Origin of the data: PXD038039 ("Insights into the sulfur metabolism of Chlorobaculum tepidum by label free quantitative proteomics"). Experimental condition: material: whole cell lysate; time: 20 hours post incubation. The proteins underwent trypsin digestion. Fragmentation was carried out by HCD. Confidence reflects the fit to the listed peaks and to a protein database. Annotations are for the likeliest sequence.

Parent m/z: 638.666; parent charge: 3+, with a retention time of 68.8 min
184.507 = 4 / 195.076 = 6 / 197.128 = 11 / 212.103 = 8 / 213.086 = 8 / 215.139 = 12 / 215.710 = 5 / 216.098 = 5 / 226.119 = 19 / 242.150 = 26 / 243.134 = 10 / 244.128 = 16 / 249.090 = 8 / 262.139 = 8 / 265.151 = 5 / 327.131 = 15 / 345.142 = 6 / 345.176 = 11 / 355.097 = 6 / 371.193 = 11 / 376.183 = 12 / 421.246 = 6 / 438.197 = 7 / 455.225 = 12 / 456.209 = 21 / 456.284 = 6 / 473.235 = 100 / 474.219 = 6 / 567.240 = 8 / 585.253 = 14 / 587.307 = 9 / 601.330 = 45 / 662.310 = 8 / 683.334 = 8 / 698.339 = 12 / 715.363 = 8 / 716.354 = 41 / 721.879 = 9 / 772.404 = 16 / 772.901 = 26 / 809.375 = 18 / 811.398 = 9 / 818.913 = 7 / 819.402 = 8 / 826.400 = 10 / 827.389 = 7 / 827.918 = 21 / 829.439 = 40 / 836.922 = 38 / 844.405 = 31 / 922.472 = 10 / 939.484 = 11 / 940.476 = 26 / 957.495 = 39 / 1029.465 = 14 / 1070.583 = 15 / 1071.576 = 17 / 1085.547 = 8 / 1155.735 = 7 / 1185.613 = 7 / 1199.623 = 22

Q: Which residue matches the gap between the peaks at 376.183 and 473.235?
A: Gap 97.052: proline (P), residue mass 97.053.

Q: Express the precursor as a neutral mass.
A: Evaluating 3 × (m/z − 1.00728) gives 1912.976 Da.

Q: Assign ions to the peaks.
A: 212.103 is internal PN | 215.139 is internal IE-CO | 242.150 is b_3 | 243.134 is internal IE | 244.128 is y_2-H2O | 262.139 is y_2 | 327.131 is internal PND | 345.176 is internal TDK | 371.193 is b_4 | 376.183 is y_3 | 455.225 is y_4-H2O | 456.209 is y_4-NH3 | 473.235 is y_4 | 474.219 is internal ETDK | 601.330 is y_5 | 698.339 is b_7-NH3 | 715.363 is b_7 | 716.354 is y_6 | 721.879 is y_12 2+ | 772.404 is y_13 2+ | 772.901 is y_13 2+ 13C | 826.400 is b_8-H2O | 827.918 is y_14-H2O 2+ | 829.439 is y_7 | 836.922 is y_14 2+ | 844.405 is b_8 | 939.484 is b_9-H2O | 957.495 is b_9 | 1070.583 is y_9 | 1085.547 is b_10 | 1199.623 is y_10

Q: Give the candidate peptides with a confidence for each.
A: AGIETDKEIQIDKPNDK (0.99)

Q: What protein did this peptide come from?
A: Arginine--tRNA ligase (argS, Q8KGF3), residues 16 to 32.

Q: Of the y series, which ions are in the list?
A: y2, y3, y4, y5, y6, y7, y9, y10, y12, y13 and y14.